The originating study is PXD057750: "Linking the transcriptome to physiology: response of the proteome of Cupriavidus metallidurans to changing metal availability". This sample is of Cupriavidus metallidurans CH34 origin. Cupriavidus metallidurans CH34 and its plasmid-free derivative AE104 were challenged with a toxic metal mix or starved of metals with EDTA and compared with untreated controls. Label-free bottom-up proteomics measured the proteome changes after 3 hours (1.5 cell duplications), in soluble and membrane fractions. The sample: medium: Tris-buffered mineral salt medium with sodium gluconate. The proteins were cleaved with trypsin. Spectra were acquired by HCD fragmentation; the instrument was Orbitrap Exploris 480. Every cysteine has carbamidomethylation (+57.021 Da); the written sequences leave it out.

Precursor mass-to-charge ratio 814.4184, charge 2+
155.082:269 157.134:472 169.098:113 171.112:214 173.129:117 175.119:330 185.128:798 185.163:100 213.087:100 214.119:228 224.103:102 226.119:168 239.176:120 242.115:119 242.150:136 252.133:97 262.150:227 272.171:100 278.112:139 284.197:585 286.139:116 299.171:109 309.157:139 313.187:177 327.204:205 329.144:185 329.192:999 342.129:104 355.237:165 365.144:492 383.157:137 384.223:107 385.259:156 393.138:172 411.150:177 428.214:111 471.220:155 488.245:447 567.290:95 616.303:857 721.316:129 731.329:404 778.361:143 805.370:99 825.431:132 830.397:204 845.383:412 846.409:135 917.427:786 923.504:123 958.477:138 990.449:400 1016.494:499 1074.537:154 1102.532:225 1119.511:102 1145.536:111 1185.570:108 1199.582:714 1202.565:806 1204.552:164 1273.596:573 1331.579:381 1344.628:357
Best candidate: ALVAAGEVSVDGAPESR
Confidence: confident, 99%
Not ruled out: none
Calculated mass: 1626.8213 Da
Precursor error: +0.6 ppm
Matched intensity: 52%
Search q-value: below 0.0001
Protein: RNA-binding protein (ybcJ, Q1LQ73)
Position in protein: 34-50
Taxon: Cupriavidus metallidurans
Order not fixed by the main ion series: A1-L2, G12-A13, P14-E15
Peak identities: y1 = 175.119, y2 = 262.150, y4 = 488.245, y6 = 616.303, y7 = 731.329, y8 = 830.397, y9 = 917.427, y10 = 1016.494, y11 = 1145.536, y12 = 1202.565, y13 = 1273.596, y14 = 1344.628, b2 = 185.128, b3 = 284.197, b4 = 355.237, y4-17 = 471.220, a2 = 157.134, AP internal = 169.098, VA internal = 171.112, GAP internal = 226.119, VAA internal = 242.150, GEV internal = 286.139, VAAG internal = 299.171, AAGE internal = 329.144